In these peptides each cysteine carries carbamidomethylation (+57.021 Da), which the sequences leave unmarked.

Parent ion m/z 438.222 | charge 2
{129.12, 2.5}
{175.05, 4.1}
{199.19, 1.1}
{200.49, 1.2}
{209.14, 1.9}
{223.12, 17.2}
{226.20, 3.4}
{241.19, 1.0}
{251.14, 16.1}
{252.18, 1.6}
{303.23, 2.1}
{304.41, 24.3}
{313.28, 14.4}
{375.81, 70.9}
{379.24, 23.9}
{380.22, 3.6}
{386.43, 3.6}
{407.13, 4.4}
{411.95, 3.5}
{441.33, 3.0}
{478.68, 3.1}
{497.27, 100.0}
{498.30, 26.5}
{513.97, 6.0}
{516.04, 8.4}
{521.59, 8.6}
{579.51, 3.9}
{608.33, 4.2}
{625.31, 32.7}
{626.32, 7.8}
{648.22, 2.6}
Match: SYQPPQR
ID confidence: strong
Theoretical neutral mass: 874.4297 Da; Protein's organism: Mus musculus; Measured neutral mass: 874.429 Da; Order not fixed by the main ion series: S1-Y2
Fragment matches: y(1)+ +R 175.05, y(2)+ +Q 303.23, y(4)+ +PP 497.27, y(5)+ +Q 625.31, y(5)++ 313.28, b(2)+ +SY 251.14, b(3)+ +Q 379.24, y(5)-NH3+ 608.33, a(2)+ 223.12, b(3)+ 13C 380.22, y(4)+ 13C 498.30, y(5)+ 13C 626.32

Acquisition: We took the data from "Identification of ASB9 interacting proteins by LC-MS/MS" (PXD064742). The analysed material came from Mus musculus. Testis lysate immunoprecipitated with anti-ASB9 antibody on Dynabeads A; SDS elution, SDS-PAGE, in-gel reduction, alkylation and tryptic digestion; C18 StageTip cleanup; LTQ Orbitrap Velos with CID ion-trap MS/MS; MaxQuant peak lists. The sample: material: testis lysate; treatment: immunoprecipitation with anti-ASB9 antibody; extract: ASB9 immunoprecipitate, in-gel digest. The peptides result from digestion with trypsin. What were the spectra measured on? LTQ Orbitrap Velos. Fragments were measured at unit resolution, so match them within 0.5 m/z.